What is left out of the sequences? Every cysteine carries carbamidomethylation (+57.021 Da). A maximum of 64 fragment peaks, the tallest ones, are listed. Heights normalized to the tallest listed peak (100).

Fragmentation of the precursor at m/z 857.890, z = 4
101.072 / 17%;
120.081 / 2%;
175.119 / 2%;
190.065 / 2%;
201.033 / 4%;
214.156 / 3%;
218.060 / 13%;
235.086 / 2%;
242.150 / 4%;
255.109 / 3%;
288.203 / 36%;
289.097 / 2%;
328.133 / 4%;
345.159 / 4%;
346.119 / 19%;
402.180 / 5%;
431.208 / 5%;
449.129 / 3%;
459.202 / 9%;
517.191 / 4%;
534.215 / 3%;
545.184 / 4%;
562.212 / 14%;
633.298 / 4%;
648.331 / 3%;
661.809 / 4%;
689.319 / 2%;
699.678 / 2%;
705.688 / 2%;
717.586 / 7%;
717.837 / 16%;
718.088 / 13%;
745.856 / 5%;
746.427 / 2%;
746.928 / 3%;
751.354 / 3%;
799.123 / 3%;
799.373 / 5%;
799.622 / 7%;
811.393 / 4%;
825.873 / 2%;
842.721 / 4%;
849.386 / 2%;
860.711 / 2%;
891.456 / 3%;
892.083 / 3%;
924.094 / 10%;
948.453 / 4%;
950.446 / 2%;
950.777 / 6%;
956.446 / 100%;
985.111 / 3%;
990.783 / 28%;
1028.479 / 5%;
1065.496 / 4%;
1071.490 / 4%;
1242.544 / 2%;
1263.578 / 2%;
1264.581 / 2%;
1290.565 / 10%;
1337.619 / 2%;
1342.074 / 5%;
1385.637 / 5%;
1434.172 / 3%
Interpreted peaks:
- y1 +R, 175.119
- y2 +L, 288.203
- y6, 648.331
- y7 +Y, 811.393
- y8 +H, 948.453
- y11^2+ +PGY, 633.298
- y12^2+ +G, 661.809
- y14^2+ +PA, 745.856
- y15^2+ +C, 825.873
- y23^2+, 1263.578
- y23^3+, 842.721
- y25^2+ +PF, 1385.637
- y25^3+, 924.094
- y26^2+ +P, 1434.172
- y26^3+, 956.446
- b2 +CQ, 289.097
- b3 +L, 402.180
- b4 +C, 562.212
- b4-17, 545.184
- a4, 534.215
- int QL-28, 214.156
- int QL, 242.150
- int HYSA, 459.202
- immonium Q, 101.072
- immonium F, 120.081
Proposed sequence: CQLCPPFGSEGFREICPAGPGYHYSASDLR
P(correct): 0.90
Monoisotopic mass: 3427.5173 Da
Bonds covered: 14 of 29
Organism: Homo sapiens
Observed mass: 3427.531 Da
Order taken from the database: C1-Q2, P6-F7, G8-I15, P17-A18, P20-Y22, S25-D28

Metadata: The sample was obtained from Homo sapiens. The sample: strain: U2OS; material: cells; method: Q Exactive HF; fraction: F5. Fragmentation method: HCD.